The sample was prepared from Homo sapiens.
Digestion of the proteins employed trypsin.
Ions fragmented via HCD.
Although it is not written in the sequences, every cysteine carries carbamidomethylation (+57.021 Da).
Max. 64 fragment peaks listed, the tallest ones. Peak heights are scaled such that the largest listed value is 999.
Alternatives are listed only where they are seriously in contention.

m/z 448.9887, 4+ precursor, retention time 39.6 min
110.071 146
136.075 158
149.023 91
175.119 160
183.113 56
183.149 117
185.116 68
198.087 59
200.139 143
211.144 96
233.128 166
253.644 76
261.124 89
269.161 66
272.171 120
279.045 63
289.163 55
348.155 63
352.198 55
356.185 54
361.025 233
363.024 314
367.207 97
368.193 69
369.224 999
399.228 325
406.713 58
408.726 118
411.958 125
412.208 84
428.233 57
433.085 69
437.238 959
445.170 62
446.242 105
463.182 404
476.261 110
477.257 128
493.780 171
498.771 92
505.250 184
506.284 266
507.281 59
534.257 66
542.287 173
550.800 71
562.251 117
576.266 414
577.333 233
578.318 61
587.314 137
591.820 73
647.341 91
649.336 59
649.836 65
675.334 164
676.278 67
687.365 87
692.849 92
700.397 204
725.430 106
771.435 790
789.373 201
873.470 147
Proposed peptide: IPYSDVNIGTGVAHPPR 0.99
PTMs: none; Chemical formula: C80H125N23O24; Theoretical neutral mass: 1791.9268 Da; Cleavages seen: 11 of 16; Protein: Endoplasmic reticulum mannosyl-oligosaccharide 1,2-alpha-mannosidase (MAN1B1, Q9UKM7); Location: 372-388; Taxon: Homo sapiens; Measured neutral mass: 1791.926 Da; Order taken from the database: I1-P2, Y3-D5, G9-T10, G11-V12
Fragment assignments:
110.071	H immonium
136.075	Y immonium
175.119	y1
183.149	a2
185.116	y3²⁺
211.144	b2
233.128	int. PY-CO
253.644	y4²⁺
261.124	int. PY
272.171	y2
289.163	y5²⁺
348.155	int. PYS
352.198	y3-NH3
367.207	y7²⁺
369.224	y3
408.726	y8-H2O²⁺
437.238	y9-H2O²⁺
446.242	y9²⁺
463.182	int. PYSD
493.780	y10-H2O²⁺
506.284	y4
550.800	y11-H2O²⁺
562.251	int. PYSDV
576.266	b5
647.341	a6
675.334	b6
789.373	b7
873.470	y9-H2O